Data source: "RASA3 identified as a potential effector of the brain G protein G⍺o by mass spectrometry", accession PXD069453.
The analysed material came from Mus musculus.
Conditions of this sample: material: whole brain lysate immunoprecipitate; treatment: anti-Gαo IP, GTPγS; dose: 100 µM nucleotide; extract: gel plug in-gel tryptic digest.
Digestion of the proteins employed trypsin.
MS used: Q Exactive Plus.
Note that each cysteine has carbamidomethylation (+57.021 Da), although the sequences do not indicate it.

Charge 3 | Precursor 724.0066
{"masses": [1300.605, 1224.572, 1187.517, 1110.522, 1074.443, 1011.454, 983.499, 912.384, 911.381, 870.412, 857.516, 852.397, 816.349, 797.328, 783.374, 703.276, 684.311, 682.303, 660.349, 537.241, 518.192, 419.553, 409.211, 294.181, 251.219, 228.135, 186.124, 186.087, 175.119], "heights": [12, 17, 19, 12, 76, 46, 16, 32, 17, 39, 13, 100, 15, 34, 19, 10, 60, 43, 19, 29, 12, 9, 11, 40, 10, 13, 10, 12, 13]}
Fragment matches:
294.181: y_2
409.211: y_3
537.241: b_5
682.303: y_6
684.311: b_6
783.374: b_7
797.328: y_7
852.397: b_8-H2O
870.412: b_8
911.381: y_8
983.499: b_9
1074.443: y_9
1187.517: y_10
1300.605: y_11
What it could be:
- HLGNDFVSIIYNDSGEDFK (confidence 0.99)
Modified residues: none
Molecular formula: C97H140N24O33
Calculated mass: 2169.0015 Da
Precursor error: -1.6 ppm
Bond coverage: 11 of 18
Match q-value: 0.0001
From protein: Tuberin (Tsc2, Q61037)
Position in protein: 1641-1659
Protein's organism: Mus musculus
Neutral mass: 2168.998 Da
Order taken from the database: H1-D5, S14-E16, F18-K19